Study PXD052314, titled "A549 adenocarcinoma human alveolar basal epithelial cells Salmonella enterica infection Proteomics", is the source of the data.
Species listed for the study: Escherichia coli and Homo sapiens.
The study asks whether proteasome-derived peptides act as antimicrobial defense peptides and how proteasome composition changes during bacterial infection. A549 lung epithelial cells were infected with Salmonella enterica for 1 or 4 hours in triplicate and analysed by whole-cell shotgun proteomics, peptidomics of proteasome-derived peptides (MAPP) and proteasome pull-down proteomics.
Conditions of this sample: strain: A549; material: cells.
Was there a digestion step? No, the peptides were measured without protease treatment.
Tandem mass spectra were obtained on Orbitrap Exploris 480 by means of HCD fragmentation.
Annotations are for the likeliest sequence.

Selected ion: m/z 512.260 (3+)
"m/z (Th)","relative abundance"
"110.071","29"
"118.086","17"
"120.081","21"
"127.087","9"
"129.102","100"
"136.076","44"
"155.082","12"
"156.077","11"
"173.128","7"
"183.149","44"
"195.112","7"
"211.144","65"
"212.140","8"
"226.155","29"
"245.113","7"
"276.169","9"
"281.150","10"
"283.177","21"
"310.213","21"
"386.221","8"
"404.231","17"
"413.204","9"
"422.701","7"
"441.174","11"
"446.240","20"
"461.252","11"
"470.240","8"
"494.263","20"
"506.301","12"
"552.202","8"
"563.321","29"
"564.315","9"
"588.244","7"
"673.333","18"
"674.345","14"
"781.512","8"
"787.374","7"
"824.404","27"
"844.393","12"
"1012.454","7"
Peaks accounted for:
mz,ion
118.09,y1 +V
281.15,y2 +Y
506.30,y4 +PK
563.32,y5 +G
276.17,b2 +KF
404.23,b3 +Q
461.25,b4 +G
673.33,b6 +PD
787.37,b7 +N
844.39,b8 +G
422.70,b8^2+
674.35,y6-NH3
386.22,b3-H2O
1012.45,b10-NH3
283.18,int GPK
446.24,int GPKY
120.08,imm(F)
136.08,imm(Y)
Peptide matches:
- KFQGPDNGQGPKYV, 99%
PTMs: none | Molecular formula: C69H103N19O21 | Calculated mass: 1533.7576 Da | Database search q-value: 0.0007 | Taxon: Homo sapiens | Neutral mass: 1533.758 Da